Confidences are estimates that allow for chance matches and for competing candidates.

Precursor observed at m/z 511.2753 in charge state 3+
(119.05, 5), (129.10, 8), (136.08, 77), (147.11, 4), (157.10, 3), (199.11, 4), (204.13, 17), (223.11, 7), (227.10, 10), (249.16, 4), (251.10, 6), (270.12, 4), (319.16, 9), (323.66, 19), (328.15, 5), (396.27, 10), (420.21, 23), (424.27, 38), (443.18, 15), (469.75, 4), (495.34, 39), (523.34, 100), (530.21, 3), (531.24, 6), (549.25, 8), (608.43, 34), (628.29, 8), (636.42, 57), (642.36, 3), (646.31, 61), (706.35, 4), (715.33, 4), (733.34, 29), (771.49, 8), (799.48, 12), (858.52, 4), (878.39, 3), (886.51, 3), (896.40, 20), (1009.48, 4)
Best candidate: RGPLVIYSPETDGK 99%
Modified residues: none; Molecular formula: C68H110N18O22; Theoretical neutral mass: 1530.8042 Da; Precursor error: -0.1 ppm; Share of listed intensity explained: 96%; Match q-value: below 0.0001
Labelled peaks: 129.10 y1-18, 136.08 immonium Y, 147.11 y1, 199.11 internal-PE-28, 204.13 y2, 223.11 internal-YS-28, 227.10 internal-PE, 251.10 internal-YS, 319.16 y3, 323.66 y6^2+, 328.15 internal-PET, 396.27 a4, 420.21 y4, 424.27 b4, 443.18 internal-PETD, 495.34 a5, 523.34 b5, 531.24 y5-18, 549.25 y5, 608.43 a6, 628.29 y6-18, 636.42 b6, 646.31 y6, 715.33 y7-18, 733.34 y7, 771.49 a7, 799.48 b7, 858.52 a8, 878.39 y8-18, 886.51 b8, 896.40 y8, 1009.48 y9

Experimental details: The sample was sourced from Fusarium graminearum. Experimental condition: extract: stress granule-enriched fraction. Proteins were digested with trypsin. The data come from Q Exactive.